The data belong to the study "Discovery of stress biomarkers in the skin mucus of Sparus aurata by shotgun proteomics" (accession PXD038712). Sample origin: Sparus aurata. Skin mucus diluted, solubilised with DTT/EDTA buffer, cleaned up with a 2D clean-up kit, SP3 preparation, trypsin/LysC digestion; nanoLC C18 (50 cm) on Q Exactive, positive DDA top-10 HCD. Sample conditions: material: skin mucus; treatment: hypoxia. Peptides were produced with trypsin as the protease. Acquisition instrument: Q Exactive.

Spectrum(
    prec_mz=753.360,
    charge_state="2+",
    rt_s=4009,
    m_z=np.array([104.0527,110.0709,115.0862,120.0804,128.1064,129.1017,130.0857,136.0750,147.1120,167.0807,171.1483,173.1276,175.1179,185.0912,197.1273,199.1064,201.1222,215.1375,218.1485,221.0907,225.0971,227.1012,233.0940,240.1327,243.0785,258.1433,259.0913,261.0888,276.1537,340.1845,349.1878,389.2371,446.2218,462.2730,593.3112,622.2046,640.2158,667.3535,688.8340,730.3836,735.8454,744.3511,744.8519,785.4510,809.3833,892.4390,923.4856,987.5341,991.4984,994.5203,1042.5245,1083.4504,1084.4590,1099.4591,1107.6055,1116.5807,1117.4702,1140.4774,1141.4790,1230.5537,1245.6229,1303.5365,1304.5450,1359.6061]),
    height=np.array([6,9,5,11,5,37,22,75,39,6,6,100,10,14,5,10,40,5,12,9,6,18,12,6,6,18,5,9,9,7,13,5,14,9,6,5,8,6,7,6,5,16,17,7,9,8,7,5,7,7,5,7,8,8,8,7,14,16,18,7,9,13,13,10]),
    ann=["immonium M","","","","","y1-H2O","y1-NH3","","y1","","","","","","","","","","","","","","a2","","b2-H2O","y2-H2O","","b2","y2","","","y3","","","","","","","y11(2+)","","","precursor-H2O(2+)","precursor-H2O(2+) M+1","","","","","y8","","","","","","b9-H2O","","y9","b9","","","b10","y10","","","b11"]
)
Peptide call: EMEEELRAEIEK 99%
Modifications: none
Chemical formula: C62H104N16O25S
Share of listed intensity explained: 32%
Cleavages seen: 7 of 11
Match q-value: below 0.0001
Protein: AIG1-type G domain-containing protein (A0A671V5X9)
Measured neutral mass: 1504.705 Da
Stretches of unproven order: E5-E9
Further peaks fit a co-eluting peptide: TVYGGGC(cam)SEMLMAK [z=2] - 201.1222 b2, 218.1485 y2, 349.1878 y3, 462.2730 y4, 593.3112 y5, 809.3833 y7, 1083.4504 y10, 1140.4774 y11, 1303.5365 y12